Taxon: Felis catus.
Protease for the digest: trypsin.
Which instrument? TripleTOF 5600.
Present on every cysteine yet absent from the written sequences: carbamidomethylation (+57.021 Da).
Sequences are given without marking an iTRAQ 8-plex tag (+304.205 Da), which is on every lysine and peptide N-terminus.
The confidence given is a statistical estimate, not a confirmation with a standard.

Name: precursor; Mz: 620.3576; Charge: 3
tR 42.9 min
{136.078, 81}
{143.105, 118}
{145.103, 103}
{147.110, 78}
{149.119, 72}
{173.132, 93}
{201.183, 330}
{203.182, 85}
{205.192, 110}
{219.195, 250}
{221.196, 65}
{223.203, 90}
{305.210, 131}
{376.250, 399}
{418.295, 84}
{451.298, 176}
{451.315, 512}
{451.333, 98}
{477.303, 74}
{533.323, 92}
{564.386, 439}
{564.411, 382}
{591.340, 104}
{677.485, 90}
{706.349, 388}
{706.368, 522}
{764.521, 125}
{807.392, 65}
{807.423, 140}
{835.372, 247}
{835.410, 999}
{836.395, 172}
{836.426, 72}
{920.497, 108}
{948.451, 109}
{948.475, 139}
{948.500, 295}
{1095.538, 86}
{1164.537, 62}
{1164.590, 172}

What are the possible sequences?
ATNDEIFSILK [confident, 99%]

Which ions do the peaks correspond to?
376.250,b1
451.315,y1
477.303,b2
564.411,y2
591.340,b3
677.485,y3
706.368,b4
764.521,y4
835.410,b5
920.497,a6
948.500,b6
1164.590,b8-H2O

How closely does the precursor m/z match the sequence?
-8.1 ppm, based on a calculated m/z of 620.3627.

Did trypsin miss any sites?
No site was missed.

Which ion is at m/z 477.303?
What appears at m/z 477.303 is b2, namely the first 2 residues (AT), charge 1+.